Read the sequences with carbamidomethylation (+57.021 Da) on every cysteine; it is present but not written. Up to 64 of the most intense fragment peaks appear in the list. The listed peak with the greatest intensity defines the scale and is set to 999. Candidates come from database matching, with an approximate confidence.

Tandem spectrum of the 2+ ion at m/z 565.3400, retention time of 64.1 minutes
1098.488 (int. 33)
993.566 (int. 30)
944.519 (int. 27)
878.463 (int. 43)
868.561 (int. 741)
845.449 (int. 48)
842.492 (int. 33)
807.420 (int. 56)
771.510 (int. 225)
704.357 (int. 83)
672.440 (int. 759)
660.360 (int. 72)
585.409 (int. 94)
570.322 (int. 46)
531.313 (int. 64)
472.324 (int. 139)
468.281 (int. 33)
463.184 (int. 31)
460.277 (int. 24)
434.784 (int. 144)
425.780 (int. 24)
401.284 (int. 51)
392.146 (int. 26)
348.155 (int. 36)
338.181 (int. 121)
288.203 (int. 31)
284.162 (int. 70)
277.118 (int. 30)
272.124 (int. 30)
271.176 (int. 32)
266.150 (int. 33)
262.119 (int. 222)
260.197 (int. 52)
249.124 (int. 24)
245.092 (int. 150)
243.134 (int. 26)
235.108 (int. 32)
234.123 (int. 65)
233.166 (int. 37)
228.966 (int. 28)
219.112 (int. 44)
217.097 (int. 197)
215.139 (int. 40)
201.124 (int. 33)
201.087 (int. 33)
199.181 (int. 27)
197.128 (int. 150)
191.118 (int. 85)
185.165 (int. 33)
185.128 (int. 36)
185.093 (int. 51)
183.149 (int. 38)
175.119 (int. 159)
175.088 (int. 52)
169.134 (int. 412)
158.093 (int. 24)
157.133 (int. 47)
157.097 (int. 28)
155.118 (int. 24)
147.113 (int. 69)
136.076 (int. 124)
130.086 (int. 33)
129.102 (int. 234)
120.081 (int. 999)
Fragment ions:
m/z 175.12: y1
m/z 288.20: y2
m/z 401.28: y3
m/z 472.32: y4
m/z 585.41: y5
m/z 672.44: y6
m/z 771.51: y7
m/z 868.56: y8
m/z 434.78: y8^2
m/z 262.12: b2
m/z 158.09: y1-NH3
m/z 271.18: y2-NH3
m/z 425.78: y8-H2O^2
m/z 245.09: b2-NH3
m/z 234.12: a2
m/z 157.13: internal LA-CO
m/z 169.13: internal PV-CO
m/z 185.13: internal LA
m/z 197.13: internal PV
m/z 201.12: internal SL
m/z 266.15: internal PVS-H2O
m/z 284.16: internal PVS
m/z 468.28: internal PVSLA
m/z 120.08: immonium F
Peptide call: FNPVSLAILR (prob. 0.99)
Mods: none
Calculated monoisotopic mass: 1128.6655 Da
Mass error: -0.1 ppm
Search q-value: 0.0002
Likely co-fragmented peptide: LKDFEAIAFEAAELK [z=3] - y1 147.11, y2 260.20, y4 460.28, y5 531.31, y6 660.36, b6 704.36, y7 807.42, y8 878.46

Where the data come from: Sample details: organism: Metallosphaera javensis and Candidatus Micrarchaeota ARM-1; material: whole cells; treatment: co-culture with symbiont ARM-1. Protease: trypsin. Spectra were acquired by HCD fragmentation; the instrument was Orbitrap Exploris 480.